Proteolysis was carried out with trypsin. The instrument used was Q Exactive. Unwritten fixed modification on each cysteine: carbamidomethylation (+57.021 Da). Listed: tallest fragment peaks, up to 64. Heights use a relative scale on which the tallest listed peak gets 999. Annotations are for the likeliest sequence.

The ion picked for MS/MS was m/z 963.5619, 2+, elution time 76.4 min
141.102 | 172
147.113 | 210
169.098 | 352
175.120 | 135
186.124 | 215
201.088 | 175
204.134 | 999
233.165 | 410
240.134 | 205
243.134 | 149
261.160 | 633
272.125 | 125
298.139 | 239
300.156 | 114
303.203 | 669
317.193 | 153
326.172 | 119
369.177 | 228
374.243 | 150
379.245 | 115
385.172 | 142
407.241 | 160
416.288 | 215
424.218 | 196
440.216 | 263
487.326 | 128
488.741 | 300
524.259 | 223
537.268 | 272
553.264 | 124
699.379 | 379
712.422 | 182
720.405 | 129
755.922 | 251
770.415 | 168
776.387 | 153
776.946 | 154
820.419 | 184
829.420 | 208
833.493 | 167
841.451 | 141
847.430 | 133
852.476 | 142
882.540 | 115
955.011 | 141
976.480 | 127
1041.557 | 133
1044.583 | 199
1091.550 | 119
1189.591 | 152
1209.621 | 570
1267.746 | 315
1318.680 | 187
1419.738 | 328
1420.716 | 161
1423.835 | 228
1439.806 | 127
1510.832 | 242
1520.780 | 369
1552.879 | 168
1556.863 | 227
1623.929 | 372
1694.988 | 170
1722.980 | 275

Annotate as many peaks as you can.
  147.11 y1
  204.13 y2
  303.20 y3
  416.29 y4
  487.33 y5
  882.54 y9
  1267.75 y13
  1423.84 y15
  712.42 y15(2+)
  1552.88 y16
  776.95 y16(2+)
  833.49 y17(2+)
  261.16 b2
  374.24 b3
  1044.58 b10
  1439.81 b14
  720.41 b14(2+)
  1510.83 b15
  755.92 b15(2+)
  1623.93 b16
  1722.98 b17
  186.12 y2-H2O
  233.17 a2
  1694.99 a17
  243.13 internal LE
  300.16 internal LEG

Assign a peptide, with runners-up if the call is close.
- FLLEGVGTARPQVAALVGK, 99%
Probably mixed in: GVLHTTGGYLVYAATTFR [z=2] - y1 175.12, b4 407.24, y7 829.42, y12 1318.68, y14 1520.78